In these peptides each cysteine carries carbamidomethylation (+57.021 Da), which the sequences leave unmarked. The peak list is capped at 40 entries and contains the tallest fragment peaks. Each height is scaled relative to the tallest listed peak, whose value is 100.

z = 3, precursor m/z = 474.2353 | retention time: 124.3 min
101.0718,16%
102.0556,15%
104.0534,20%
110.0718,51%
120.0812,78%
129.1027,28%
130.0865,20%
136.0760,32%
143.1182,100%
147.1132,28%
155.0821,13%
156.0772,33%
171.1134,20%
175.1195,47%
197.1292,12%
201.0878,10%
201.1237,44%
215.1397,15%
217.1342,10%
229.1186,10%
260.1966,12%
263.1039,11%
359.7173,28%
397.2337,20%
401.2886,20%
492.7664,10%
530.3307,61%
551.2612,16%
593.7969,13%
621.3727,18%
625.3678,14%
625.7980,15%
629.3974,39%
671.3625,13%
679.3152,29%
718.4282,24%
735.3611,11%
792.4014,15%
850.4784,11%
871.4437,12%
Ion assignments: none made
Candidate: unassigned
Observed mass: 1419.684 Da

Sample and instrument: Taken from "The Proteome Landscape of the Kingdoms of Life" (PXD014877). The peptides come from proteins digested with trypsin. Instrument: Q Exactive, HCD.